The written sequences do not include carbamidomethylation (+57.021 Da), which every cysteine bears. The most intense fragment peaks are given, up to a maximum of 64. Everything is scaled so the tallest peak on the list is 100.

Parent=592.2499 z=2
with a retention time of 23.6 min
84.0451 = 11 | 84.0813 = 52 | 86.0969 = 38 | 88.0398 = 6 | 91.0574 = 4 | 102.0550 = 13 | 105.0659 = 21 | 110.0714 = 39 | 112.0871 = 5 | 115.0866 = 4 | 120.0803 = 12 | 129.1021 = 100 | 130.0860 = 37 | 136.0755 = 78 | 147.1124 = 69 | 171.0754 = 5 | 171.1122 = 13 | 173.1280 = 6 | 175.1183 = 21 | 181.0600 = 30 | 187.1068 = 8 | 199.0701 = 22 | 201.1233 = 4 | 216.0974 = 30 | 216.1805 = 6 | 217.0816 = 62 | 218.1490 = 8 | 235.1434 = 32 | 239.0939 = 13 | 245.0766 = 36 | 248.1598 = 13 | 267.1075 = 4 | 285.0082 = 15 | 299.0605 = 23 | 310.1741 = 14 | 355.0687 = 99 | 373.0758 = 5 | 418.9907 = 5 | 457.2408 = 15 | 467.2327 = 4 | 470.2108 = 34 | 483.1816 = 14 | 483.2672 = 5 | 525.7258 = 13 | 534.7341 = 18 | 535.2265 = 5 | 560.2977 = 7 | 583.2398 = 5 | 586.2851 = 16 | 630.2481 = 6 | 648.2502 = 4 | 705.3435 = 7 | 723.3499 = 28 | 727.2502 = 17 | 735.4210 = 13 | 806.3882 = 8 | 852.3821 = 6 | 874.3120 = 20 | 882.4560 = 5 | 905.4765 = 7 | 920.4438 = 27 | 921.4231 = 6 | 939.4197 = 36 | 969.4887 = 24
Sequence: DESEHEFYK
Match confidence: 99%
Monoisotopic mass: 1182.4829 Da; Intensity explained: 59%; Residues whose order the peaks leave open: none
Fragment matches:
- y1, 147.11
- y2, 310.17
- y3, 457.24
- y4, 586.29
- y5, 723.35
- y6, 852.38
- y7, 939.42
- y7^2, 470.21
- y8^2, 534.73
- b2, 245.08
- b6, 727.25
- b7, 874.31
- y1-H2O, 129.10
- y1-NH3, 130.09
- y5-H2O, 705.34
- y7-H2O, 921.42
- y8-H2O^2, 525.73
- a1, 88.04
- a2, 217.08
- prec-H2O^2, 583.24
- int(EH), 267.11
- int(ESEH), 483.18
- imm. E-H2O, 84.05
- imm. K-NH3, 84.08
- imm. E, 102.06
- imm. H, 110.07
- imm. F, 120.08
- imm. Y, 136.08

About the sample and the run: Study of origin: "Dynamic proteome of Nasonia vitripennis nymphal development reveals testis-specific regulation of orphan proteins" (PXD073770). Organism(s): Nasonia vitripennis. Enzyme used for proteolysis: trypsin. Data were collected on Q Exactive HF.